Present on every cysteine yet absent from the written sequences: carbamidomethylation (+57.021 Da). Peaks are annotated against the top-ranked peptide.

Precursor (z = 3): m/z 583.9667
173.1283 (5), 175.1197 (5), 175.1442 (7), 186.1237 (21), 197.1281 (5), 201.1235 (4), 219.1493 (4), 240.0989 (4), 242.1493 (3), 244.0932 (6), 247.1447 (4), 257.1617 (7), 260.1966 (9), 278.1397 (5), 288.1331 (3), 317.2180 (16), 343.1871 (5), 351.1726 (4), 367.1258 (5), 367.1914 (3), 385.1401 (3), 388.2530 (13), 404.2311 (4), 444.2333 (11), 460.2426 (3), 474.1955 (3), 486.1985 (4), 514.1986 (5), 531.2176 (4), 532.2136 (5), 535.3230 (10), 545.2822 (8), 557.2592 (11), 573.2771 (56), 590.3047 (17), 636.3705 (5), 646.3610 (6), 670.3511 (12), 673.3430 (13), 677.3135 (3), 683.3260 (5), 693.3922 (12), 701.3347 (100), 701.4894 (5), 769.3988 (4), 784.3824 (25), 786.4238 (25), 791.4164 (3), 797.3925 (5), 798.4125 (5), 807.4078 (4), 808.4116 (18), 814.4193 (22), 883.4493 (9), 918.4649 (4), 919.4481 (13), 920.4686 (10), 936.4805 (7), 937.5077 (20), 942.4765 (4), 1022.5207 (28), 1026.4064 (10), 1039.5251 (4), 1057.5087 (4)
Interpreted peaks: 260.1966 [y(2) +KI]; 317.2180 [y(3) +G]; 388.2530 [y(4) +A]; 535.3230 [y(5) +F]; 636.3705 [y(6) +T]; 693.3922 [y(7) +G]; 808.4116 [y(8) +N[Deamidated]]; 936.4805 [y(9) +Q]; 797.3925 [y(14)^2+]; 343.1871 [b(2) +RW]; 444.2333 [b(3) +T]; 573.2771 [b(4) +E]; 701.3347 [b(5) +Q]; 351.1726 [b(5)^2+]; 814.4193 [b(6) +I]; 942.4765 [b(7) +Q]; 1057.5087 [b(8) +N[Deamidated]]; 918.4649 [y(9)-H2O]; 919.4481 [y(9)-NH3]; 278.1397 [b(4)-H2O^2+]; 683.3260 [b(5)-H2O]; 545.2822 [a(4)]; 673.3430 [a(5)]; 786.4238 [a(6)]; 186.1237 [internal-GK]; 242.1493 [internal-QI]; 244.0932 [internal-QN[Deamidated]]; 257.1617 [internal-AGK]; 288.1331 [internal-WT]; 404.2311 [internal-FAGK]
Match: RWTEQIQN[Deamidated]GTFAGKI
Confidence: 0.99
Alternatives: none found
Chemical formula: C78H120N22O24
Monoisotopic mass: 1748.8846 Da
Intensity explained: 63%
Backbone bonds with an ion: 13 of 14
Order not shown by the fragments: K14-I15

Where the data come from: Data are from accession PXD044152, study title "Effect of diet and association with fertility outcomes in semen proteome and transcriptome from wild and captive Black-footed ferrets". The sample analysed here came from Mustela nigripes. Experimental condition: material: semen (pooled by diet group); method: C18 nanoLC 60 min, Orbitrap Exploris 480, data-dependent acquisition. Proteolysis was carried out with trypsin.